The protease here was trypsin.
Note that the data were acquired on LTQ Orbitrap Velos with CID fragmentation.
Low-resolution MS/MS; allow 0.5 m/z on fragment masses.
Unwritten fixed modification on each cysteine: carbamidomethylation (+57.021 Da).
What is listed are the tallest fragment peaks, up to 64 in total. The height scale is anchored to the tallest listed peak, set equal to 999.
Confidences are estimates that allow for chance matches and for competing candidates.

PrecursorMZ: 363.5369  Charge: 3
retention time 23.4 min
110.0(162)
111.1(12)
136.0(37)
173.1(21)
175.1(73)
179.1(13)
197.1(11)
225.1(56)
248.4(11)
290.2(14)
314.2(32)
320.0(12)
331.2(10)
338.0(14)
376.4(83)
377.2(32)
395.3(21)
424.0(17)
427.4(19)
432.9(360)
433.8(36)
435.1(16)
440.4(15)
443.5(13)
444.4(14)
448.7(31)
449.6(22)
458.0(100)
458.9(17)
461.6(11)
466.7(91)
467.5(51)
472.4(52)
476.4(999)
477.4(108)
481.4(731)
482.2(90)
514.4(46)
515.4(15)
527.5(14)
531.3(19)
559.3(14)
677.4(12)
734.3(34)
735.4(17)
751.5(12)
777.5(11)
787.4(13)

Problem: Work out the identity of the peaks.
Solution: 175.1 is y1 +R; 376.4 is y6++; 432.9 is y7++ +I; 476.4 is y8++ +S; 225.1 is b2 +HS; 395.3 is b4 +IG; 458.0 is b8++; 734.3 is y6-NH3; 448.7 is b8-H2O++; 110.0 is immonium H; 136.0 is immonium Y; 735.4 is y6-NH3 iso1

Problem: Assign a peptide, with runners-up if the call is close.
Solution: HSIGYSIRR
Probability correct: 99%
Lower-ranked matches: none

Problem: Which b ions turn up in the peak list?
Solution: b2, b4 and b8.

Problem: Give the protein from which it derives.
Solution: Cadherin-5 (CDH5, P33151), residues 403 to 411.

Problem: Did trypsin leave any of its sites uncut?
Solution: 1; cleavage was missed after R8.